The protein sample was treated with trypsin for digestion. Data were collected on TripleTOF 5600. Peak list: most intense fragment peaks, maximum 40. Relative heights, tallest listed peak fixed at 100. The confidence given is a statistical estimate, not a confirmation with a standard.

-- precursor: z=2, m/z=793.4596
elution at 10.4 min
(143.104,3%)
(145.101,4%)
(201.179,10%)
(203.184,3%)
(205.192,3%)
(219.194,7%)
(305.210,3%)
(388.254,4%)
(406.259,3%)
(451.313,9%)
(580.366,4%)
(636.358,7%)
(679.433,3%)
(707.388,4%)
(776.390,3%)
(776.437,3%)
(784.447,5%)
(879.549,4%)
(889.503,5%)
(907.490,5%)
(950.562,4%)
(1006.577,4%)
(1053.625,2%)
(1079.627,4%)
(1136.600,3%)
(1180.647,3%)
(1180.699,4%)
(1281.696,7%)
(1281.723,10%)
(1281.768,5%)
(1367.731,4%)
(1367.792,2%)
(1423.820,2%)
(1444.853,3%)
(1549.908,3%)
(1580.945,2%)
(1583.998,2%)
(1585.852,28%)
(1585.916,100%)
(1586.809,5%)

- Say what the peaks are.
  * 451.313 = y1 +K[iTRAQ8plex]
* 580.366 = y2 +E
* 679.433 = y3 +V
* 879.549 = y5 +SL
* 1079.627 = y7 +EA
* 406.259 = b1 +[iTRAQ8plex]-T
* 636.358 = b3 +TE
* 707.388 = b4 +A
* 907.490 = b6 +SL
* 1006.577 = b7 +V
* 388.254 = y4-NH3++
* 889.503 = b6-H2O
* 784.447 = parent-H2O++

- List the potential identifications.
  [iTRAQ8plex]-TTEASLVEK[iTRAQ8plex], 99%

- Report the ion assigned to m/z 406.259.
  The ion b1 accounts for m/z 406.259: the first residue (T), charge 1+.